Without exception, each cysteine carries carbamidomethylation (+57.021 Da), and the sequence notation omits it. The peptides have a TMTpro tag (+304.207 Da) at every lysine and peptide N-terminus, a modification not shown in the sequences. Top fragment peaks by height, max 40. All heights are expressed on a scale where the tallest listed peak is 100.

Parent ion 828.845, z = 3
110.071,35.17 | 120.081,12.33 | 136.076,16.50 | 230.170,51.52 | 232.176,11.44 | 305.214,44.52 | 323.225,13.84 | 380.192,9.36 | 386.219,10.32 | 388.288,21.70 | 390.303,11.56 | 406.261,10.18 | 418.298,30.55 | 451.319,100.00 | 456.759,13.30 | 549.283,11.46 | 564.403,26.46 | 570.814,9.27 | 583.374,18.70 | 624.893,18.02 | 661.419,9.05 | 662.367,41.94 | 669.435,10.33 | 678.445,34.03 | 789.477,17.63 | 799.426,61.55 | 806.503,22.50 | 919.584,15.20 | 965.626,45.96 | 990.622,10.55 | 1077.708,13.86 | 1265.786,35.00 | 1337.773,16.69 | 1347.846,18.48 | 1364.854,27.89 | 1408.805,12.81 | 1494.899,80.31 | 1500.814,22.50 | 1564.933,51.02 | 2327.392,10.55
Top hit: IKDLSTVEALQNLK
Chance of being right: 0.99
Runners-up: n/a
Explained intensity: 49%
Bond coverage: 9 of 13
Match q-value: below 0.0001
Measured neutral mass: 2483.513 Da
Fragment ions: 305.21 cleaved tag, 390.30 a1, 418.30 b1, 451.32 y1, 564.40 y2, 583.37 b5^2+, 624.89 b6-H2O^2+, 661.42 y3-NH3, 678.45 y3, 789.48 y4-NH3, 806.50 y4, 919.58 y5, 965.63 b3, 990.62 y6, 1347.85 b7-H2O, 1494.90 b8

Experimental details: The sample was sourced from Mus musculus. The study asks whether the phosphatases Phlpp1 and Phlpp2 regulate endochondral ossification and how their loss changes chondrocyte signaling. Chondrocytes from wild type, Phlpp1-/-, Phlpp2-/- and Phlpp1/2 double knockout mice were profiled by TMTpro-multiplexed total and phospho-proteomics, alongside transcriptomics. Recorded for this sample: material: chondrocytes; extract: total protein (unenriched); fraction: 05. Digest: trypsin. The mass spectrometer used for acquisition was Orbitrap Fusion Lumos.